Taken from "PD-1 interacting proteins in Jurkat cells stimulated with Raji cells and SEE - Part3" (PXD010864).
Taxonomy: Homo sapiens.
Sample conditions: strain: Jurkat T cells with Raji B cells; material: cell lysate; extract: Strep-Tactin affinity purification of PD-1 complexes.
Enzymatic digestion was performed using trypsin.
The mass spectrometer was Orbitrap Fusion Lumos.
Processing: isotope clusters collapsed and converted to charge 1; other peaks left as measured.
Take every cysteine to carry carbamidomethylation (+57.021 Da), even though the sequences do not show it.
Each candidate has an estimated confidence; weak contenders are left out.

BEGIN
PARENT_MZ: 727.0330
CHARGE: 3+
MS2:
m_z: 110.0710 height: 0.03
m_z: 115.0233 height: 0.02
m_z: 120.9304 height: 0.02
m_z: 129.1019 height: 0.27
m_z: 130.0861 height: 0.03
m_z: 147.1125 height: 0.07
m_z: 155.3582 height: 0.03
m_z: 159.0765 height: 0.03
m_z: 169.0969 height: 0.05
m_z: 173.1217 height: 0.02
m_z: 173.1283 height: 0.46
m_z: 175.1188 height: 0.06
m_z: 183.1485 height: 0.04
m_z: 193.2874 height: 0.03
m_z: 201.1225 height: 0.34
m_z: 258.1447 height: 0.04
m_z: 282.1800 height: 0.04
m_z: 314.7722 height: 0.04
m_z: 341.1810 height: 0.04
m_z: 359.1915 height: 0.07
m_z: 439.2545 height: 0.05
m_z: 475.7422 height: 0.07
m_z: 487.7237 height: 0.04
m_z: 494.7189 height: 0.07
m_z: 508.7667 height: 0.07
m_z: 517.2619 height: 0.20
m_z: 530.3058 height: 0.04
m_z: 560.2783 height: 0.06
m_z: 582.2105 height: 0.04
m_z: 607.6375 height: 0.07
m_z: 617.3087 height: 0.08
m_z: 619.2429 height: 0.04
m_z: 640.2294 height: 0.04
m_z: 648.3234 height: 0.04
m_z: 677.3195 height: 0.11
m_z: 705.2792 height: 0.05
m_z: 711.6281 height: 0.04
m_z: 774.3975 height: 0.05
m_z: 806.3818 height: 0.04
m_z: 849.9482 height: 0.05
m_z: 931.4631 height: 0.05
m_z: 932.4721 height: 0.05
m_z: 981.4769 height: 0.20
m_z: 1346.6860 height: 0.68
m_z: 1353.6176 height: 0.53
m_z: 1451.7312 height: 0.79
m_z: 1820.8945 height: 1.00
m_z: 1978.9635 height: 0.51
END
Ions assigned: no assignments
ID: no peptide assigned